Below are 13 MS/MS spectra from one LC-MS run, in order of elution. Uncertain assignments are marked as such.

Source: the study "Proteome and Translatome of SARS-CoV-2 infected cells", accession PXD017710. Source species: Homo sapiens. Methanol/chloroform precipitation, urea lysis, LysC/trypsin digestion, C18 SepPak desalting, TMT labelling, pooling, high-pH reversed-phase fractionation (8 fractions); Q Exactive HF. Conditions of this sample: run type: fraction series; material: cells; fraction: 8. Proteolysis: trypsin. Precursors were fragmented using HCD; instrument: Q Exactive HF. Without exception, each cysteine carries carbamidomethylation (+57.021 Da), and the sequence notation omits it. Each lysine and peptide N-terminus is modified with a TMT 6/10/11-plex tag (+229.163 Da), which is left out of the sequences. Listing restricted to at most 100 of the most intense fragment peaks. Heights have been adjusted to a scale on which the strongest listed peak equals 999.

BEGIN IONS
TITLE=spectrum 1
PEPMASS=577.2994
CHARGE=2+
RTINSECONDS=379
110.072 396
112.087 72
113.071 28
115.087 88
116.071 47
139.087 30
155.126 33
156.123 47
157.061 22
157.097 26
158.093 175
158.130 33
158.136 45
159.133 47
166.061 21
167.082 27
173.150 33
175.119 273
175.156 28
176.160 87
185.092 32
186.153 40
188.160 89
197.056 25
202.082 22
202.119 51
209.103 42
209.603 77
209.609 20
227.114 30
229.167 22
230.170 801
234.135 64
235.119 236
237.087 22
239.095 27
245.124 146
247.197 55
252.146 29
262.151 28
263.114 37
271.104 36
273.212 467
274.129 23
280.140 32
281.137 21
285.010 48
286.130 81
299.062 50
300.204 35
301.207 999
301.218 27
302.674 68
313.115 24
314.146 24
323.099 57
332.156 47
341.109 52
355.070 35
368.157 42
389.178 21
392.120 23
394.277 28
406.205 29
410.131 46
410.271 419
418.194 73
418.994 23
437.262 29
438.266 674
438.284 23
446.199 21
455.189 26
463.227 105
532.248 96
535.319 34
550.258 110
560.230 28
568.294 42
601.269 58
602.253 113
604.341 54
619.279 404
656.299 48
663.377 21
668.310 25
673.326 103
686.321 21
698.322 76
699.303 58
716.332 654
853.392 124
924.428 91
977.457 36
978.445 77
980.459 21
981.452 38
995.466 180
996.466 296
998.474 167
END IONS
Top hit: AHPS[Dehydrated]SGGSSR
Est. probability: 80%
Alternatives: AHPSS[Dehydrated]GGSSR, probability 10%
What each peak is (best match):
110.072	immonium H
112.087	immonium R-NH3
139.087	internal-PS[Dehydrated]-CO
157.061	internal-S[Dehydrated]S
158.093	y1-NH3
167.082	internal-PS[Dehydrated]
175.119	y1
202.082	internal-SGG
230.170	intact tag
235.119	internal-HP
245.124	y2-NH3
262.151	y2
271.104	internal-S[Dehydrated]SGG
273.212	a1
301.207	b1
332.156	y3-NH3
368.157	internal-PS[Dehydrated]SGG
389.178	y4-NH3
406.205	y4
410.271	a2
418.194	y9-H2O(2+)
438.266	b2
446.199	y5-NH3
455.189	internal-PS[Dehydrated]SGGS
463.227	y5
532.248	y6-H2O
535.319	b3
550.258	y6
568.294	p-H2O(2+)
601.269	y7-H2O
602.253	y7-NH3
604.341	b4
619.279	y7
698.322	y8-H2O
699.303	y8-NH3
716.332	y8
853.392	y9

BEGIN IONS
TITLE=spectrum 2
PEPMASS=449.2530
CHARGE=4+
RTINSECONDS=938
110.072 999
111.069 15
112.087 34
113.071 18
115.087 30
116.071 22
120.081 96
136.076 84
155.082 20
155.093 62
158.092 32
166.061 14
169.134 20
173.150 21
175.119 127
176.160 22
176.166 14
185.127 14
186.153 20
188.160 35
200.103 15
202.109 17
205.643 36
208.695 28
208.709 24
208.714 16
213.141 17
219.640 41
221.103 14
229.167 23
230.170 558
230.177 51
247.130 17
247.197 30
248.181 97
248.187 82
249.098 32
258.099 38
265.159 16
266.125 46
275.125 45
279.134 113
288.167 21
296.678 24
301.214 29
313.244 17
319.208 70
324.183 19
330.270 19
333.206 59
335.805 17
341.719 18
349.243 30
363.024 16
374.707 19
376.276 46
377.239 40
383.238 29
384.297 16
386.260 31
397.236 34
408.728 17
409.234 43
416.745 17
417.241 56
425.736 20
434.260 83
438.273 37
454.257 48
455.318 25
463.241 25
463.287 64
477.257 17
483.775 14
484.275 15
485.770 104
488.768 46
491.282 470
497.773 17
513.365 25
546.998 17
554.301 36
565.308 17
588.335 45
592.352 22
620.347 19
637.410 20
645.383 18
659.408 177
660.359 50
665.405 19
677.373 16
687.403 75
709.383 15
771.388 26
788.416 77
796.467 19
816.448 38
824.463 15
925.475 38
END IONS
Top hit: FGGPVHHQAQR[Dimethyl]FR
Est. probability: 50%
Alternatives: none found
What each peak is:
110.072	immonium H
112.087	immonium R-NH3
120.081	immonium F
155.082	internal-GP
158.092	y1-NH3
175.119	y1
200.103	internal-QA
230.170	intact tag
247.130	internal-HH-CO
266.125	internal-HQ
275.125	internal-HH
324.183	y7(3+)
349.243	a1
377.239	b1
408.728	y6-NH3(2+)
417.241	y6(2+)
434.260	b2
463.287	a3
477.257	y7-NH3(2+)
485.770	y7(2+)
491.282	b3
554.301	y8(2+)
588.335	b4
659.408	a5
687.403	b5
709.383	y12(2+)
796.467	a6
816.448	y6-NH3
824.463	b6

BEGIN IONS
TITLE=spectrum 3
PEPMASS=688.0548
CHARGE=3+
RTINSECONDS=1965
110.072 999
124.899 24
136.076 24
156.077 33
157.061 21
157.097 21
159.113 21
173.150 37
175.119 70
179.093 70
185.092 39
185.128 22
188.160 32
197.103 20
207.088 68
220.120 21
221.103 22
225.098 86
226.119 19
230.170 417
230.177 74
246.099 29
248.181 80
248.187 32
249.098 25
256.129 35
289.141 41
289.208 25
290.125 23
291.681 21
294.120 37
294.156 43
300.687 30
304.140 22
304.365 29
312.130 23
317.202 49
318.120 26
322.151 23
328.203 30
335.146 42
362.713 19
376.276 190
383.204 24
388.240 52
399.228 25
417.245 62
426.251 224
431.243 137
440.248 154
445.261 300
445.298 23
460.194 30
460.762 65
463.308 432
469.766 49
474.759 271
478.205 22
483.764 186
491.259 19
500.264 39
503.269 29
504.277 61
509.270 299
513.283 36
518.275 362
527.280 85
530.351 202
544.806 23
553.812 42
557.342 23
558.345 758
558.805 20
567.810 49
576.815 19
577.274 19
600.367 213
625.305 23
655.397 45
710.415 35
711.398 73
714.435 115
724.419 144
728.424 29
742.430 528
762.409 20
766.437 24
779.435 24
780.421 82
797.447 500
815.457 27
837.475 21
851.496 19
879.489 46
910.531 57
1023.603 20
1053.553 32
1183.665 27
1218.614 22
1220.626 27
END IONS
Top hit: SAGLPSHSSVIS[Dehydrated]QHSK
Est. probability: 90%
Alternatives: none found
What each peak is:
110.072	immonium H
157.097	internal-PS-CO
185.092	internal-PS
197.103	internal-SH-CO
207.088	internal-SH-H2O
225.098	internal-SH
230.170	intact tag
289.208	a1
291.681	y3-H2O(2+)
294.120	internal-SHS-H2O
300.687	y3(2+)
304.140	internal-PSH-H2O
312.130	internal-SHS
317.202	b1
322.151	internal-PSH
335.146	internal-S[Dehydrated]QH
376.276	y1
388.240	b2
399.228	y5(2+)
431.243	b7-H2O(2+)
440.248	b7(2+)
445.261	b3
445.298	y2-H2O
463.308	y2
474.759	b8-H2O(2+)
483.764	b8(2+)
518.275	b9-H2O(2+)
527.280	b9(2+)
530.351	a4
558.345	b4
567.810	b10-H2O(2+)
576.815	b10(2+)
600.367	y3
655.397	b5
710.415	y4-H2O
711.398	y4-NH3
714.435	a6
724.419	b6-H2O
728.424	y4
742.430	b6
779.435	y5-H2O
780.421	y5-NH3
797.447	y5
851.496	a7
879.489	b7
910.531	y6
1053.553	b9
1183.665	y9

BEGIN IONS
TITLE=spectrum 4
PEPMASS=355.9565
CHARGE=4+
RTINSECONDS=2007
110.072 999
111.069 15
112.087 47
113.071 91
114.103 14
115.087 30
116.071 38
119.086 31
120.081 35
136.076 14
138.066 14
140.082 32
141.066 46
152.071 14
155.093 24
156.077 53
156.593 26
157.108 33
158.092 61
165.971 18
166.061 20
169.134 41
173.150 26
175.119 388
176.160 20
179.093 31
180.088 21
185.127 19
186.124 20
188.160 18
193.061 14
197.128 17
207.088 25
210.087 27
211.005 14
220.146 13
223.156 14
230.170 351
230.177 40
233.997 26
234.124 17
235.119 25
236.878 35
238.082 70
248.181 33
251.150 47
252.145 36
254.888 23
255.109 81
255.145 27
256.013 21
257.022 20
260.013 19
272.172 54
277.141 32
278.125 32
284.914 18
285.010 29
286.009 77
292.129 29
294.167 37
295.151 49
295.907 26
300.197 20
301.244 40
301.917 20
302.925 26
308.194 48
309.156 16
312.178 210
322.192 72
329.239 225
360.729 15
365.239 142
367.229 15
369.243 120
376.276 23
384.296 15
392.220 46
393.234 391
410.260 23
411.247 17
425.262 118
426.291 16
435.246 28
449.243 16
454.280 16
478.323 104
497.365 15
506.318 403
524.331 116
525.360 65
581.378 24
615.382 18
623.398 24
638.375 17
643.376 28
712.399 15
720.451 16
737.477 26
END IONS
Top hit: YIHS[Dehydrated]ANVLHR
Est. probability: 90%
Alternatives: none found
What each peak is:
110.072	immonium H
112.087	immonium R-NH3
113.071	internal-S[Dehydrated]A-CO
136.076	immonium Y
141.066	internal-S[Dehydrated]A
156.593	y2(2+)
157.108	y1-H2O
158.092	y1-NH3
175.119	y1
179.093	internal-HS[Dehydrated]-CO
207.088	internal-HS[Dehydrated]
223.156	internal-IH-CO
230.170	intact tag
251.150	internal-IH
255.109	internal-S[Dehydrated]AN
278.125	internal-HS[Dehydrated]A
294.167	y2-H2O
295.151	y2-NH3
312.178	y2
322.192	b3(2+)
365.239	a1
392.220	b5(2+)
393.234	b1
425.262	y3
449.243	b6(2+)
478.323	a2
506.318	b2
524.331	y4
615.382	a3
638.375	y5
643.376	b3
712.399	b4

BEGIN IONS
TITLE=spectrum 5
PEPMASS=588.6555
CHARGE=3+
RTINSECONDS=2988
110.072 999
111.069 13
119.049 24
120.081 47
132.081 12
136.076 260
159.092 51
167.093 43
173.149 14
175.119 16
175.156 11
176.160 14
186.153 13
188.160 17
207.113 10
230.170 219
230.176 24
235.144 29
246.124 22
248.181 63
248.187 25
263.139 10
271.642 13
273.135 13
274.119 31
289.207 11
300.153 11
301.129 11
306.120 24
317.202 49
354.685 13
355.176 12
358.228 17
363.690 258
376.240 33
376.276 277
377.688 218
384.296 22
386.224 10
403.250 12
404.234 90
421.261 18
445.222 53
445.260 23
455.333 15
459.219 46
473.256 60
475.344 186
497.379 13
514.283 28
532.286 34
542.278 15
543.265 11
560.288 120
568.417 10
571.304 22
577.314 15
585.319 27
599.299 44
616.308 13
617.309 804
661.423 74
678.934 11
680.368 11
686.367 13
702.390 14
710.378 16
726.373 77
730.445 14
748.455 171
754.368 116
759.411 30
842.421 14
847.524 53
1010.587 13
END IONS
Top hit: SSS[Dehydrated]SGHYVSWVK
Est. probability: 45%
Alternatives: SSSS[Dehydrated]GHYVSWVK, probability 40%
What each peak is (best match):
110.072	immonium H
136.076	immonium Y
159.092	immonium W
230.170	intact tag
235.144	internal-YV-CO
246.124	internal-SW-CO
263.139	internal-YV
273.135	internal-HY-CO
274.119	internal-SW
289.207	a1
301.129	internal-HY
317.202	b1
376.240	a2
376.276	y1
377.688	b6(2+)
386.224	b2-H2O
404.234	b2
445.260	a3
459.219	b7(2+)
473.256	b3
475.344	y2
542.278	b4-H2O
543.265	b9-H2O(2+)
560.288	b4
599.299	b5-H2O
617.309	b5
661.423	y3
726.373	a6
730.445	y4-H2O
748.455	y4
754.368	b6
847.524	y5
1010.587	y6

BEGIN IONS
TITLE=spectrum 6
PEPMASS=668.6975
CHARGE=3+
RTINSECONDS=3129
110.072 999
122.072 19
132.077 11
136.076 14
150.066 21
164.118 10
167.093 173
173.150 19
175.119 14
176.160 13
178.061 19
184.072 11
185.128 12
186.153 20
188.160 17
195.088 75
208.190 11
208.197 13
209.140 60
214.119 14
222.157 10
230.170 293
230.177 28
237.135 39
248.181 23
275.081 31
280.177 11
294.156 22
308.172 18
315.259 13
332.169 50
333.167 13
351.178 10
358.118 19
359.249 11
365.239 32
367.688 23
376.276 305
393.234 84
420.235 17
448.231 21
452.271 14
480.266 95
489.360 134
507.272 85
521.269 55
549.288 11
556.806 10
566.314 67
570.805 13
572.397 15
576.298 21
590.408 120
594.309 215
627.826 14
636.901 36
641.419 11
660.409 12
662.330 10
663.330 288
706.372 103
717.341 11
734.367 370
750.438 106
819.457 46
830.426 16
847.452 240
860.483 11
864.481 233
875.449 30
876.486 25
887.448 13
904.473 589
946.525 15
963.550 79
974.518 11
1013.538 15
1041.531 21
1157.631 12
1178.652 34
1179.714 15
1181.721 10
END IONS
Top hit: YSNS[Dehydrated]ALGHVNCTIK
Est. probability: 90%
Alternatives: none found
What each peak is:
110.072	immonium H
136.076	immonium Y
167.093	internal-GH-CO
184.072	internal-NS[Dehydrated]
185.128	internal-AL
195.088	internal-GH
209.140	internal-HV-CO
214.119	internal-VN
230.170	intact tag
237.135	internal-HV
275.081	internal-NC
294.156	internal-GHV
308.172	internal-LGH
351.178	internal-HVN
359.249	y1-NH3
365.239	a1
376.276	y1
393.234	b1
452.271	a2
480.266	b2
489.360	y2
521.269	b8(2+)
566.314	a3
570.805	b9(2+)
572.397	y3-H2O
576.298	b3-H2O
590.408	y3
594.309	b3
627.826	b10(2+)
663.330	b4
706.372	a5
717.341	b5-NH3
734.367	b5
750.438	y4
819.457	a6
830.426	b6-NH3
847.452	b6
864.481	y5
887.448	b7-NH3
904.473	b7
946.525	y6-NH3
963.550	y6
1013.538	a8
1041.531	b8
1157.631	y8

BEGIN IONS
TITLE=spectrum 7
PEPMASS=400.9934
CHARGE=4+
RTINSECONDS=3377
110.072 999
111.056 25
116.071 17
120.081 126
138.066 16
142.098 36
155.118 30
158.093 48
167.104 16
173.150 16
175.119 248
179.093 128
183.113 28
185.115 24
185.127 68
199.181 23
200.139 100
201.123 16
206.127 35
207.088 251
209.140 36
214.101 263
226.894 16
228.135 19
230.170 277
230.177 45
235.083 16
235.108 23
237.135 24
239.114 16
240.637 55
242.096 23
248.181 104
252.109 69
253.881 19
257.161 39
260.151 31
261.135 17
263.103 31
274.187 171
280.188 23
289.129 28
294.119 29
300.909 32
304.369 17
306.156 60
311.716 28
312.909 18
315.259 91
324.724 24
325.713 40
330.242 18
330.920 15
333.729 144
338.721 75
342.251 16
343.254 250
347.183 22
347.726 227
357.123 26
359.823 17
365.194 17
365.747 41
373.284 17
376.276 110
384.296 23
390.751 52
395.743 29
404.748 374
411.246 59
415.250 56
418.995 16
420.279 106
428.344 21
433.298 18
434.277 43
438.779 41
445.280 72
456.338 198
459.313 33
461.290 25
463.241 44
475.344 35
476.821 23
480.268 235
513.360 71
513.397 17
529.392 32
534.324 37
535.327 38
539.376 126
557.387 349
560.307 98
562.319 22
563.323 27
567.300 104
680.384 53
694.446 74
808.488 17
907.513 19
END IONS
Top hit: LLTHNLLSS[Dehydrated]HVR
Est. probability: 90%
Alternatives: none found
What each peak is:
110.072	immonium H
158.093	y1-NH3
175.119	y1
179.093	internal-S[Dehydrated]H-CO
183.113	internal-LS-H2O
200.139	internal-NL-CO
201.123	internal-LS
206.127	y3(2+)
207.088	internal-S[Dehydrated]H
209.140	internal-HV-CO
228.135	internal-NL
230.170	intact tag
237.135	internal-HV
239.114	internal-TH
240.637	y4(2+)
252.109	internal-HN
257.161	y2-NH3
274.187	y2
294.119	internal-SS[Dehydrated]H
306.156	internal-S[Dehydrated]HV
315.259	a1
338.721	b4-H2O(2+)
343.254	b1
347.726	b4(2+)
365.194	internal-HNL
395.743	b5-H2O(2+)
404.748	b5(2+)
411.246	y3
428.344	a2
456.338	b2
461.290	b6(2+)
463.241	y4-NH3
480.268	y4
529.392	a3
534.324	p(3+)
539.376	b3-H2O
557.387	b3
567.300	y5
680.384	y6
694.446	b4
808.488	b5
907.513	y8

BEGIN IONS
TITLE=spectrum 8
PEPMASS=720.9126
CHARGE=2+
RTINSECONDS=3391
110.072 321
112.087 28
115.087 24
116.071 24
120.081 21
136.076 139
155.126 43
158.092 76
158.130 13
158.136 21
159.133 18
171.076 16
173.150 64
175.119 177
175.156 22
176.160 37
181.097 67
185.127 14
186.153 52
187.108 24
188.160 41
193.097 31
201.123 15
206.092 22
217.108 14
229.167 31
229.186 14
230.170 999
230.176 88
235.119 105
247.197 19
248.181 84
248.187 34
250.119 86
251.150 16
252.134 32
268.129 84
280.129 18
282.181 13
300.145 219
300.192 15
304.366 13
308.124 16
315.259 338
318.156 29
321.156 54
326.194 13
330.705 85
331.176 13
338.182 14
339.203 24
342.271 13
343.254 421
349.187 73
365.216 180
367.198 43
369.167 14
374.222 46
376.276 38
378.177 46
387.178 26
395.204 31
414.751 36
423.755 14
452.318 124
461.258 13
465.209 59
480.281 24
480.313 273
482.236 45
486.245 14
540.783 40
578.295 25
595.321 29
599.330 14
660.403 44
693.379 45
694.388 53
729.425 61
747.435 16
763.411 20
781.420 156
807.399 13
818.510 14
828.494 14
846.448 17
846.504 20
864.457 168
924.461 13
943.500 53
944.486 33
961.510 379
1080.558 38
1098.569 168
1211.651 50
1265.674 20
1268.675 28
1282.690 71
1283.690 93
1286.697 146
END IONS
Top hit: IHPT[Dehydrated]SVISGYR
Est. probability: 80%
Alternatives: IHPTS[Dehydrated]VISGYR, probability 10%
What each peak is (best match):
110.072	immonium H
112.087	immonium R-NH3
136.076	immonium Y
158.092	y1-NH3
171.076	internal-T[Dehydrated]S
175.119	y1
181.097	internal-PT[Dehydrated]
187.108	internal-SV
201.123	internal-IS
230.170	intact tag
235.119	internal-HP
250.119	internal-PT[Dehydrated]S-H2O
268.129	internal-PT[Dehydrated]S
282.181	internal-SVI-H2O
300.145	internal-HPT[Dehydrated]-H2O
300.192	internal-SVI
308.124	internal-SGY
315.259	a1
318.156	internal-HPT[Dehydrated]
321.156	y2-NH3
338.182	y2
343.254	b1
365.216	b5-H2O(2+)
367.198	internal-PT[Dehydrated]SV
374.222	b5(2+)
378.177	y3-NH3
395.204	y3
414.751	b6-H2O(2+)
423.755	b6(2+)
452.318	a2
465.209	y4-NH3
480.281	internal-PT[Dehydrated]SVI
480.313	b2
482.236	y4
540.783	y10-H2O(2+)
578.295	y5-NH3
595.321	y5
660.403	b4
694.388	y6
729.425	b5-H2O
747.435	b5
763.411	y7-H2O
781.420	y7
818.510	a6
828.494	b6-H2O
846.448	y8-H2O
846.504	b6
864.457	y8
943.500	y9-H2O
944.486	y9-NH3
961.510	y9
1080.558	y10-H2O
1098.569	y10

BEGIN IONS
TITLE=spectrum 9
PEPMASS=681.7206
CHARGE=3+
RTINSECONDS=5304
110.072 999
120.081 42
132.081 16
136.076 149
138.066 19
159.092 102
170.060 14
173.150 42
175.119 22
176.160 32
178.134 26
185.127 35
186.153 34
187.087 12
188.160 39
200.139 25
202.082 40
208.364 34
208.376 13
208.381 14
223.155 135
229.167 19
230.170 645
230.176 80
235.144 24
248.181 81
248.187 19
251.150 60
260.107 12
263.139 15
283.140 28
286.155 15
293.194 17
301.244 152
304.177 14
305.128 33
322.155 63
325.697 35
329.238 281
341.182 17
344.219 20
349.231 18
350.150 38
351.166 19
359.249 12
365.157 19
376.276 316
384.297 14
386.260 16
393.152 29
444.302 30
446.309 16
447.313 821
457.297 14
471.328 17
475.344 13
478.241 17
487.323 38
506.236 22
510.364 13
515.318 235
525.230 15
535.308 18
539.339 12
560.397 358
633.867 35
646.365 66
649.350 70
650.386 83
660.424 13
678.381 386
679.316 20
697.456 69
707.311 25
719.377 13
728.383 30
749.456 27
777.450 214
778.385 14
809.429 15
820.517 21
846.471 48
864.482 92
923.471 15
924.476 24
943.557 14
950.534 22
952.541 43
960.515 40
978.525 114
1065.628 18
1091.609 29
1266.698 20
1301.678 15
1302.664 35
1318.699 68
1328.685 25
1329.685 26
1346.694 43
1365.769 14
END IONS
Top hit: VWYVSNIDGT[Dehydrated]HIAK
Est. probability: 70%
Alternatives: VWYVSNID[Dehydrated]GTHIAK, probability 20%
What each peak is (best match):
110.072	immonium H
136.076	immonium Y
159.092	immonium W
185.127	internal-IA
202.082	internal-SN
223.155	internal-HI-CO
230.170	intact tag
235.144	internal-YV-CO
251.150	internal-HI
263.139	internal-YV
301.244	a1
322.155	internal-WY-CO
329.238	b1
349.231	y4(2+)
350.150	internal-WY
359.249	y1-NH3
376.276	y1
393.152	internal-DGT[Dehydrated]H
447.313	y2
487.323	a2
515.318	b2
560.397	y3
650.386	a3
678.381	b3
697.456	y4
749.456	a4
777.450	b4
846.471	b5-H2O
864.482	b5
950.534	a6
952.541	y7
960.515	b6-H2O
978.525	b6
1065.628	y8
1091.609	b7
1266.698	y10
1318.699	a10
1328.685	b10-H2O
1329.685	b10-H2O iso1
1346.694	b10
1365.769	y11

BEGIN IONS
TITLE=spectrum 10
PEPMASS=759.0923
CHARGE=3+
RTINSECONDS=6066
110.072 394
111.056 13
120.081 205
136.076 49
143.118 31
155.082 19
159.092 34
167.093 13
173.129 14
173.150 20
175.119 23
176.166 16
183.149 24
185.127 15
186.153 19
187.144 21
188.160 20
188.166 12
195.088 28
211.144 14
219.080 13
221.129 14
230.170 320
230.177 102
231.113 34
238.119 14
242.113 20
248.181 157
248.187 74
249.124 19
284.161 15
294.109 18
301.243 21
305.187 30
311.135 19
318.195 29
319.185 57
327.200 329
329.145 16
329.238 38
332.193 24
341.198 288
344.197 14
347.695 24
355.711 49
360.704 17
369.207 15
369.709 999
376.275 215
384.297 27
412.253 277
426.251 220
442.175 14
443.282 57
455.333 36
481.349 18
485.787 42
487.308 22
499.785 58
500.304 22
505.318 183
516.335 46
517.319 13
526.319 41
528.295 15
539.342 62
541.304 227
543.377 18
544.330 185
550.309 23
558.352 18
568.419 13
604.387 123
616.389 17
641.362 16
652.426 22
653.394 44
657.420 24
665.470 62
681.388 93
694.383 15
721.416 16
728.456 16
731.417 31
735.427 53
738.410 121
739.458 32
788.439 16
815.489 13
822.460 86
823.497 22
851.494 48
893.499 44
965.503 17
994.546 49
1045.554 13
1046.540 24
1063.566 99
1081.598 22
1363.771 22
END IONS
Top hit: VNTHGIFTIS[Dehydrated]TASMVEK
Est. probability: 90%
Alternatives: none found
What each peak is:
110.072	immonium H
120.081	immonium F
167.093	internal-HG-CO
195.088	internal-HG
219.080	internal-SM
221.129	internal-FT-CO
230.170	intact tag
231.113	internal-FT-H2O
242.113	internal-S[Dehydrated]TA
249.124	internal-FT
284.161	internal-TIS[Dehydrated]
301.243	a1
329.145	internal-S[Dehydrated]TAS
329.238	b1
332.193	b4-H2O(2+)
341.198	b4(2+)
360.704	b5-H2O(2+)
369.709	b5(2+)
376.275	y1
426.251	b6(2+)
443.282	b2
487.308	y2-H2O
499.785	b7(2+)
505.318	y2
516.335	a3
526.319	b3-H2O
541.304	b8-H2O(2+)
544.330	b3
550.309	b8(2+)
604.387	y3
641.362	b10(2+)
653.394	a4
681.388	b4
735.427	y4
738.410	b5
822.460	y5
823.497	a6
851.494	b6
893.499	y6
965.503	y16-NH3(2+)
994.546	y7
1045.554	y8-H2O
1046.540	y8-NH3
1063.566	y8
1081.598	b8-H2O

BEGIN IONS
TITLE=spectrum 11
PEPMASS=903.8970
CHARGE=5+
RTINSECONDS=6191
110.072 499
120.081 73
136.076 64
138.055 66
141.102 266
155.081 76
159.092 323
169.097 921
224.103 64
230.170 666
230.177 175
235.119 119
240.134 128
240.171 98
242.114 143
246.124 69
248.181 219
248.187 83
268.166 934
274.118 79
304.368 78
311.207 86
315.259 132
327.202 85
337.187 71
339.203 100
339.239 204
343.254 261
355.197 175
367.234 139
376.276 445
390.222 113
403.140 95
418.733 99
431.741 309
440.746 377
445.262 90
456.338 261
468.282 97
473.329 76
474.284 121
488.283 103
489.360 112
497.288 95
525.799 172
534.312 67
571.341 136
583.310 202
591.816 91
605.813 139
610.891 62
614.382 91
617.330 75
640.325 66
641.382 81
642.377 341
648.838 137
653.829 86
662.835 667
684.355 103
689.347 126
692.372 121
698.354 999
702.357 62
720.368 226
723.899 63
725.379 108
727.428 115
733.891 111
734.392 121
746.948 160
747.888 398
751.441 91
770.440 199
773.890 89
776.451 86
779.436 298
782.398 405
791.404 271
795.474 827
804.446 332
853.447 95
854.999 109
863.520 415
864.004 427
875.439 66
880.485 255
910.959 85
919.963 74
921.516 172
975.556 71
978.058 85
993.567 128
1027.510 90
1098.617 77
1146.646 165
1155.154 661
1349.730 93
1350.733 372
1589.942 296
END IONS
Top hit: INNAHTIGCNAVSWAPAVVPGSLIDHPSGQKPNYIK as its M+2 isotope
Est. probability: 99%
Alternatives: none found
What each peak is:
110.072	immonium H
136.076	immonium Y
141.102	internal-AP-CO
155.081	internal-PG
159.092	immonium W
169.097	internal-AP
224.103	internal-PGS-H2O
230.170	intact tag
235.119	internal-HP
240.134	internal-APA
242.114	internal-PGS
246.124	internal-SW-CO
268.166	internal-PAV
274.118	internal-SW
315.259	a1
339.203	internal-APAV
343.254	b1
355.197	internal-PGSL
367.234	internal-PAVV
376.276	y1
390.222	b5(2+)
403.140	internal-GCNA
431.741	b6-H2O(2+)
440.746	b6(2+)
468.282	internal-PGSLI
488.283	b7-H2O(2+)
489.360	y2
497.288	b7(2+)
525.799	b8(2+)
571.341	b3
583.310	internal-PGSLID
605.813	b9(2+)
610.891	y6(2+)
614.382	a4
642.377	b4
653.829	b10-H2O(2+)
662.835	b10(2+)
689.347	b11-H2O(2+)
698.354	b11(2+)
727.428	internal-PSGQK
746.948	y9(2+)
747.888	b12(2+)
751.441	a5
770.440	y17(3+)
779.436	b5
782.398	b13-H2O(2+)
791.404	b13(2+)
795.474	y10(2+)
854.999	y11-H2O(2+)
863.520	y5
864.004	y11(2+)
875.439	b14-H2O(2+)
880.485	b6
910.959	b15-H2O(2+)
919.963	b15(2+)
921.516	y12(2+)
975.556	b7-H2O
978.058	y13(2+)
993.567	b7
1146.646	y17-NH3(2+)
1155.154	y17(2+)
1589.942	y10

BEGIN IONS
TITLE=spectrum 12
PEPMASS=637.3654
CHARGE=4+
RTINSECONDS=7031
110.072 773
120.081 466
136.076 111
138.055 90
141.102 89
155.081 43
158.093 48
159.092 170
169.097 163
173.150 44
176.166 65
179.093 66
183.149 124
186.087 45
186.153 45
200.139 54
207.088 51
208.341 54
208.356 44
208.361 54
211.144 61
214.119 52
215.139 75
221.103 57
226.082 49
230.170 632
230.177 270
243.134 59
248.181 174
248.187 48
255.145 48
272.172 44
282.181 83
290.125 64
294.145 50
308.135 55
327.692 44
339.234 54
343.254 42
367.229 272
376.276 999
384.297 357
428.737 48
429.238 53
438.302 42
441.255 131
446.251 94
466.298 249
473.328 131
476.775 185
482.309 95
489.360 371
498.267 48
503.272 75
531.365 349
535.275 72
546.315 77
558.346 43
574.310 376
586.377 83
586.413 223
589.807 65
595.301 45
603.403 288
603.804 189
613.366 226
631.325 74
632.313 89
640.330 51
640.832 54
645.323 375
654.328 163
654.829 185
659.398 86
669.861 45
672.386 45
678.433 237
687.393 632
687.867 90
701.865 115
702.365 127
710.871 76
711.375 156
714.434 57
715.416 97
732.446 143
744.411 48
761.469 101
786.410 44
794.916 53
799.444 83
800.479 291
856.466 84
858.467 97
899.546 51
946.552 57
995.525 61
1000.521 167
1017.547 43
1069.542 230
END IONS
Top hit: HVFWGSGS[Dehydrated]HTLPALLENLK
Est. probability: 80%
Alternatives: HVFWGS[Dehydrated]GSHTLPALLENLK, probability 10%
What each peak is (best match):
110.072	immonium H
120.081	immonium F
141.102	internal-PA-CO
159.092	immonium W
169.097	internal-PA
179.093	internal-S[Dehydrated]H-CO
183.149	internal-LP-CO
207.088	internal-S[Dehydrated]H
211.144	internal-LP
215.139	internal-TL
230.170	intact tag
243.134	internal-LE
282.181	internal-LPA
290.125	internal-S[Dehydrated]HT-H2O
308.135	internal-S[Dehydrated]HT
339.234	a1
367.229	b1
376.276	y1
428.737	b5(2+)
438.302	a2
466.298	b2
489.360	y2
535.275	b8(2+)
586.377	y3-NH3
603.403	y3
603.804	b9(2+)
613.366	b3
645.323	b10-H2O(2+)
654.328	b10(2+)
654.829	b10(2+) iso1
701.865	b11-H2O(2+)
702.365	b11-H2O(2+) iso1
710.871	b11(2+)
714.434	y4-H2O
715.416	y4-NH3
732.446	y4
794.916	b13(2+)
799.444	b4
856.466	b5
1000.521	b7
1069.542	b8

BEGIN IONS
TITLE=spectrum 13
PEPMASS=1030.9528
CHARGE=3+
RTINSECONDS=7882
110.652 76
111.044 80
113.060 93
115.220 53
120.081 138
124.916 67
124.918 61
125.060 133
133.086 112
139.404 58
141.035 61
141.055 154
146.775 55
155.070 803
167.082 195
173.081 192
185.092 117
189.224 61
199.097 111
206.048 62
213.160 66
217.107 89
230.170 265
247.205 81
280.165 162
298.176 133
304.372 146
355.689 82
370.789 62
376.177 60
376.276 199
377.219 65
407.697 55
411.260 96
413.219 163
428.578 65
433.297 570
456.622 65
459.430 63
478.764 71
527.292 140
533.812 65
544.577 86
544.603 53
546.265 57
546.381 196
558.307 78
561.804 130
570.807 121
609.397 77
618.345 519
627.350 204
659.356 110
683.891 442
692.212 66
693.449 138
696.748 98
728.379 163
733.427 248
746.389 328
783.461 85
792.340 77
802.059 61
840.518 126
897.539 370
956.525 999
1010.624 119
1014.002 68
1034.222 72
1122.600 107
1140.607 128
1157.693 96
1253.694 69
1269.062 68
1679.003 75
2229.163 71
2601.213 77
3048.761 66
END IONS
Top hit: DNVTSPLPSLLVVIAAIFIGFFLGK as its M+1 isotope
Est. probability: 99%
Alternatives: none found
What each peak is:
120.081	immonium F
230.170	intact tag
280.165	internal-SPL-H2O
298.176	internal-SPL
376.276	y1
411.260	internal-LPSL
433.297	y2
546.381	y3
558.307	b3
609.397	internal-PSLLVV
659.356	b4
693.449	y4
728.379	b5-H2O
746.389	b5
840.518	y5
897.539	y6
956.525	b7
1010.624	y7
1122.600	b9-H2O
1140.607	b9
1157.693	y8
1253.694	b10